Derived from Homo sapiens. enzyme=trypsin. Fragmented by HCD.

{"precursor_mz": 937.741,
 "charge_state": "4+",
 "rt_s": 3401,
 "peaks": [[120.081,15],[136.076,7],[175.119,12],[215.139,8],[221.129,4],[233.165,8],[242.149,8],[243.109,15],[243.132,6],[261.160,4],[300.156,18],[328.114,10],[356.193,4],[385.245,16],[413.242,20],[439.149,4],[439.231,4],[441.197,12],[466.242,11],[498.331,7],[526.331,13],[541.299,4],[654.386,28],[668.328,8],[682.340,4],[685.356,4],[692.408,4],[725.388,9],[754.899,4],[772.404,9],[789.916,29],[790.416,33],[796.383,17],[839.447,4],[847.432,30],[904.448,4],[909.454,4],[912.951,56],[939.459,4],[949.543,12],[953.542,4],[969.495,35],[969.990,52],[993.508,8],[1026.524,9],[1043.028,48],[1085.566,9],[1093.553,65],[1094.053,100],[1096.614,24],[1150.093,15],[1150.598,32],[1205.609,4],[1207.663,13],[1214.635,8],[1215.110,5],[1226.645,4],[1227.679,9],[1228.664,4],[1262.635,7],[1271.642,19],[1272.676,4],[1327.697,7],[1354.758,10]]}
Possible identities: {"LEGLIQPDDLINQLTFIMDANQTYLVSERLER": 0.90}
Modified residues: none
Precursor neutral mass: 3746.935 Da
Order not fixed by the main ion series: L1-E2, P7-L10, N12-Q13, A20-E31
Interpreted peaks: 120.081 imm(F) | 136.076 imm(Y) | 175.119 y1 | 215.139 a2 | 233.165 int. FI-28 | 242.149 int. IQ | 243.109 int. NQ | 243.132 b2 | 261.160 int. FI | 300.156 b3 | 328.114 int. PDD | 356.193 int. INQ | 385.245 a4 | 413.242 b4 | 441.197 int. PDDL | 498.331 a5 | 526.331 b5 | 654.386 b6 | 668.328 int. PDDLIN | 772.404 y6-17 | 789.916 y13^2 | 790.416 y13^2+i | 847.432 y14^2 | 904.448 y15-17^2 | 912.951 y15^2 | 969.495 y16^2 | 969.990 y16^2+i | 1043.028 y17^2 | 1093.553 y18^2 | 1094.053 y18^2+i | 1150.093 y19^2 | 1150.598 y19^2+i | 1205.609 y20-17^2 | 1207.663 b11 | 1262.635 y21-17^2 | 1327.697 y22^2